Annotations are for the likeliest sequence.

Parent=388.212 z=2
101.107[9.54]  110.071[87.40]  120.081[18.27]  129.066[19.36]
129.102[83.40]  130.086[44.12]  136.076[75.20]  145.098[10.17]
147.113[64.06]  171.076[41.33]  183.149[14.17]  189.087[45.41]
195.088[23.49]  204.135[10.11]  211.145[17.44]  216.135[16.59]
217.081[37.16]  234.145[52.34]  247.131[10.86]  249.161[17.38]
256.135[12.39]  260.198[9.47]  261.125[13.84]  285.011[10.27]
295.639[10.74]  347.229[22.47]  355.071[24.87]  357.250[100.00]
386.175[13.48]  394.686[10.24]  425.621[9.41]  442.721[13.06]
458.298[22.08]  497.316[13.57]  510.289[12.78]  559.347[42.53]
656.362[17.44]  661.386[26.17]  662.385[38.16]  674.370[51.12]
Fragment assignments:
m/z 147.113: y1
m/z 260.198: y2
m/z 357.250: y3
m/z 458.298: y4
m/z 559.347: y5
m/z 674.370: y6
m/z 217.081: b2
m/z 129.102: y1-18
m/z 130.086: y1-17
m/z 656.362: y6-18
m/z 189.087: a2
m/z 101.107: imm. K
Shortlist:
- TDTTPLK, probability 99%
Calculated monoisotopic mass: 774.4123 Da
Share of listed intensity explained: 45%
Bonds covered: 6 of 6
Protein's organism: Saccharomyces cerevisiae
Stretches of unproven order: none

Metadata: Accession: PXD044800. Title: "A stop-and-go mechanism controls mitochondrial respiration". The sample was prepared from Saccharomyces cerevisiae. Sample conditions: material: mitochondria. The proteins underwent trypsin digestion. The mass spectrometer was Orbitrap Exploris 480.